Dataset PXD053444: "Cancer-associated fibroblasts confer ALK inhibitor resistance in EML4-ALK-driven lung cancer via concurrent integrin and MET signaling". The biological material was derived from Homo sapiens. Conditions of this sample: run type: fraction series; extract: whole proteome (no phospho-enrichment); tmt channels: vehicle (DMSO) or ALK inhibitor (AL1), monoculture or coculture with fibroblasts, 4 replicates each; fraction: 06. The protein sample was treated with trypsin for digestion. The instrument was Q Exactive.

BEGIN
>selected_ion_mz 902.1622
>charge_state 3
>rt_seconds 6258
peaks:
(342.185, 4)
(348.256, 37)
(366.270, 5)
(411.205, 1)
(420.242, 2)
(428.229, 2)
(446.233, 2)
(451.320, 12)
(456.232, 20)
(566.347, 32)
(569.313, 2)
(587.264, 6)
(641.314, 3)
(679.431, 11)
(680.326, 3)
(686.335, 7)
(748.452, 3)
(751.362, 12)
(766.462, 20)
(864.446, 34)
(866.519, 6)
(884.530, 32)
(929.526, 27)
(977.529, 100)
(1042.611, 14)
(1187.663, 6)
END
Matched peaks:
977.529 b6
864.446 b5
566.347 y2
929.526 y5
766.462 y4
1042.611 y6
751.362 b4
451.320 y1
679.431 y3
686.335 internal-PLMNMV
1187.663 b8
587.264 internal-PLMNM
342.185 internal-PLM
680.326 b3
748.452 y4-18
420.242 b1
Interpretation: [+304.2071]-DMEALLPLMNMVIYSIDK[+304.2071]
Probability: 99%
Lower-ranked matches: none
Molecular formula: C109[13C]14H204N22[15N]4O34S3; Theoretical neutral mass: 2703.4546 Da; Matched intensity: 73%; Bond coverage: 12 of 17; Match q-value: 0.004; Protein's organism: Homo sapiens; Precursor neutral mass: 2703.465 Da